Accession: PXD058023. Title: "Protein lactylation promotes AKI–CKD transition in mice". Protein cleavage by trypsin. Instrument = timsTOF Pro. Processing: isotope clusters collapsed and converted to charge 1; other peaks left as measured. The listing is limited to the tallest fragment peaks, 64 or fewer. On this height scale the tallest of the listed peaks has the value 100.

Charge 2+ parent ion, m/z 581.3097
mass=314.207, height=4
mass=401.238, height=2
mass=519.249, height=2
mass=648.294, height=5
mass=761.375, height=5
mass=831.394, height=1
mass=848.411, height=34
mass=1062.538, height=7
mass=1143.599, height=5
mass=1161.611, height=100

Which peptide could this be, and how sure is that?
VK[+86.0368]SLETENR
Confidence: probable, 90%
Other contenders: none

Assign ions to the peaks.
314.21  b2
401.24  b3
519.25  y4
648.29  y5
761.38  y6
848.41  y7
1062.54  y8
1161.61  precursor

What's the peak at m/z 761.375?
The m/z 761.375 peak is y6, meaning the last 6 residues (LETENR), charge 1+.

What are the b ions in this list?
b2 and b3.

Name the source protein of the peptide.
Keratin, type I cytoskeletal 18 (Krt18, P05784), residues 90 to 98.